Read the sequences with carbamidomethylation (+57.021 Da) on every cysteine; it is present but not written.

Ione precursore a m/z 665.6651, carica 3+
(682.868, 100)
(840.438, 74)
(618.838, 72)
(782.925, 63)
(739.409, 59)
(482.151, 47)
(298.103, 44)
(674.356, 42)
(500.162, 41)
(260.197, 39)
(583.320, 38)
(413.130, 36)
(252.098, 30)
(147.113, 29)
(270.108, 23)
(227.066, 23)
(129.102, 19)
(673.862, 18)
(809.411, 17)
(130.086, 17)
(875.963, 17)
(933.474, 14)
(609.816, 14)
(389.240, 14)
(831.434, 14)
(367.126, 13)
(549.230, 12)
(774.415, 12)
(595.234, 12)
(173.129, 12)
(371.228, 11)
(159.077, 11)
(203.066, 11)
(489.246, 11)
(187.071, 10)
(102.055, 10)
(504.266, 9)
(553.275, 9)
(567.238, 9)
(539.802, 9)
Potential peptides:
- EN[+0.9840]ADSLQASLRPHADELK, 0.98
Elemental formula: C83H135N25O32; Calculated mass: 1993.9705 Da; Explained intensity: 82%; Backbone bonds with an ion: 14 of 17; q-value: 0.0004; Organism: Homo sapiens
Fragment matches: a1 = 102.055, y1-H2O = 129.102, y1-NH3 = 130.086, y1 = 147.113, AS internal = 159.077, N[+0.9840]A internal = 187.071, DS internal = 203.066, b2-H2O = 227.066, y2 = 260.197, b3-H2O = 298.103, y3-H2O = 371.228, y3 = 389.240, b4-H2O = 413.130, b5-H2O = 500.162, y4 = 504.266, y9^2+ = 539.802, y10^2+ = 583.320, y11^2+ = 618.838, y12-H2O^2+ = 673.862, y12-NH3^2+ = 674.356, y12^2+ = 682.868, y13^2+ = 739.409, y14-NH3^2+ = 774.415, y14^2+ = 782.925, y7 = 809.411, y15-H2O^2+ = 831.434, y15^2+ = 840.438, y16^2+ = 875.963, y17^2+ = 933.474

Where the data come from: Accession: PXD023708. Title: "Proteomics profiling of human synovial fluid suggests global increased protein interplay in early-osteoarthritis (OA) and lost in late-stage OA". The material is from Homo sapiens. Proteolytic enzyme: trypsin. Instrument = Q Exactive HF-X; fragmentation = HCD.